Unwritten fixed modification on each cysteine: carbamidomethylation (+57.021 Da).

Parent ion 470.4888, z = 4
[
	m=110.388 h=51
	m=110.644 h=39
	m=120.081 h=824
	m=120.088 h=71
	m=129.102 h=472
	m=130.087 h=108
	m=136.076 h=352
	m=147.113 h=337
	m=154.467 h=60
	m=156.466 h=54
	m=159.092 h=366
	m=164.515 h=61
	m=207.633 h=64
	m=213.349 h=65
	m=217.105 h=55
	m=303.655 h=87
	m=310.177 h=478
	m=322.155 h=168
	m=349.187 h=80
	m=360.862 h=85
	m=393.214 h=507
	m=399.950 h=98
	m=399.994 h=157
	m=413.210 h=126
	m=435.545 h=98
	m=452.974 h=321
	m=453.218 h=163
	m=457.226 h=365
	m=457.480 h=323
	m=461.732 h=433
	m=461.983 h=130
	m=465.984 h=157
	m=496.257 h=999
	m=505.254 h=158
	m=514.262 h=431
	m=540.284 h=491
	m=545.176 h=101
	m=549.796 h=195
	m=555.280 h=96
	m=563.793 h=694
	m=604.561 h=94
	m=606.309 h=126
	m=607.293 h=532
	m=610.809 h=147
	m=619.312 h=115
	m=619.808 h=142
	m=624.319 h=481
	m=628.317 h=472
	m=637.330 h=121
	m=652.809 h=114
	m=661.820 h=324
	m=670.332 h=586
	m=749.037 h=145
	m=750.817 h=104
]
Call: KTYFTEKEVQ(deam)QWYK [99%]
PTMs: deamidation on Q10
Formula: C89H127N19O26
Protein: Neuronal calcium sensor 1 (NCS1, P62166)
Observed mass: 1877.926 Da
Peaks accounted for: 147.113: y1 | 310.177: y2 | 496.257: y3 | 624.319: y4 | 619.808: y9++ | 670.332: y10++ | 393.214: b3 | 540.284: b4 | 514.262: b8++ | 563.793: b9++ | 628.317: b10++ | 129.102: y1-H2O | 130.087: y1-NH3 | 606.309: y4-H2O | 607.293: y4-NH3 | 610.809: y9-H2O++ | 661.820: y10-NH3++ | 505.254: b8-H2O++ | 619.312: b10-H2O++ | 465.984: parent-H2O++++ | 120.081: immonium F | 136.076: immonium Y | 159.092: immonium W

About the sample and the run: The biological source of the sample is Homo sapiens. Proteolysis: trypsin. Note that fragmentation was by HCD.